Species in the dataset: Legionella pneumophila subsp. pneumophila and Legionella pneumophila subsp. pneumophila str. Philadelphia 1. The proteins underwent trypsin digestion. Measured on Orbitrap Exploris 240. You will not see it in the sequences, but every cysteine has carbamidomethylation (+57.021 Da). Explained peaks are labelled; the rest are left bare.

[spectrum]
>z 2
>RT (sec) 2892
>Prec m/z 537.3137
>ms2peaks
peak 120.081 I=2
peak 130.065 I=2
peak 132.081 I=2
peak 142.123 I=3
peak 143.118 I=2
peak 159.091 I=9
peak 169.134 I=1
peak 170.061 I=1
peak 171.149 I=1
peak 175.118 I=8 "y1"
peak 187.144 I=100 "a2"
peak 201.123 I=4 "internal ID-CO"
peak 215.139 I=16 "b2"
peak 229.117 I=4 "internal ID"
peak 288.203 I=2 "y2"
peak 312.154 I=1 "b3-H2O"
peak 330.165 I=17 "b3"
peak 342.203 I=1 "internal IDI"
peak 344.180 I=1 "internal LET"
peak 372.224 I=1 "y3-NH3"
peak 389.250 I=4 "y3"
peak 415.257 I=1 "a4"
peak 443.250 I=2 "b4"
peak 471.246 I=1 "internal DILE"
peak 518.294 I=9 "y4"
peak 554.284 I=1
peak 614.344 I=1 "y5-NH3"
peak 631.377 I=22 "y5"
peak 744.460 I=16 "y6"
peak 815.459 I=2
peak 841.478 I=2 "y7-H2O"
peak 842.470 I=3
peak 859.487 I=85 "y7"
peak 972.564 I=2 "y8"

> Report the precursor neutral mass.
1072.613 Da, the result of (m/z minus 1.00728) times 2.

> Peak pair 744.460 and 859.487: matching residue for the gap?
The observed gap, 115.027, agrees with the residue mass of aspartate (D), 115.027.

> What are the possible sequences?
TIDILETIR [0.99]

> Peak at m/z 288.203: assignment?
You are looking at y2 at m/z 288.203, which corresponds to the last 2 residues (IR), charge 1+.

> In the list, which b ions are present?
b2, b3 and b4.

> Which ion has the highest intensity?
m/z 187.144 is due to a2, that is, the first 2 residues (TI), charge 1+, minus CO.